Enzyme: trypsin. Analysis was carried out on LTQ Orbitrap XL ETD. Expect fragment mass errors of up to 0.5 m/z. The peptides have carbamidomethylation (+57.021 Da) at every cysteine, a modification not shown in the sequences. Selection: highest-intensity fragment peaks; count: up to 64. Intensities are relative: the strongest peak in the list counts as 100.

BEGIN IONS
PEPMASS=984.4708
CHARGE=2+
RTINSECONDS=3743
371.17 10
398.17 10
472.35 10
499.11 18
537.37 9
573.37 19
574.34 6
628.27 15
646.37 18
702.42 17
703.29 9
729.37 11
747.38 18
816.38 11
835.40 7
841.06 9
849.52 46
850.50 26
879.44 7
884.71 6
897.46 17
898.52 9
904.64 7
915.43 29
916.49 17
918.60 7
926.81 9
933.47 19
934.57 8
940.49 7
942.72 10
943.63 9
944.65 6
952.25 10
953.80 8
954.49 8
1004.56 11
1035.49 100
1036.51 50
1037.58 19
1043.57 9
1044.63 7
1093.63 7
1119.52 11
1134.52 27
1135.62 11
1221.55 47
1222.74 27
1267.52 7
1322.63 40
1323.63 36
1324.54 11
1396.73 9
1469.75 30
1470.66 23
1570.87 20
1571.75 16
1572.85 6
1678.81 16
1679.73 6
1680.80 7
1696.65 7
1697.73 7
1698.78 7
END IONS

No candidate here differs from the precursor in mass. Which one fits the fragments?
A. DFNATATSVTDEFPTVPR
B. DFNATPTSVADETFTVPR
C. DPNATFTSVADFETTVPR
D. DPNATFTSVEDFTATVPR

Option C: DPNATFTSVADFETTVPR.

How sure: 99%
Interpreted peaks: 1035.49 -> y9 | 1036.51 -> y9 isotope | 1221.55 -> y11 | 849.52 -> y7 | 1322.63 -> y12 | 1323.63 -> y12 isotope | 1469.75 -> y13 | 915.43 -> b9-H2O | 1134.52 -> y10 | 1222.74 -> y11 isotope | 850.50 -> y7 isotope | 1470.66 -> y13 isotope | 1570.87 -> y14 | 573.37 -> y5 | 933.47 -> b9 | 646.37 -> b6 | 747.38 -> b7 | 499.11 -> b5 | 702.42 -> y6 | 1571.75 -> y14 isotope | 1678.81 -> b16-H2O | 628.27 -> b6-H2O | 729.37 -> b7-H2O | 816.38 -> b8-H2O | 1135.62 -> y10 isotope | 1004.56 -> b10 | 1119.52 -> b11 | 371.17 -> y3 | 472.35 -> y4 | 398.17 -> b4 | 703.29 -> y6 isotope | 934.57 -> b9 isotope | 1696.65 -> b16 | 1697.73 -> b16 isotope | 574.34 -> y5 isotope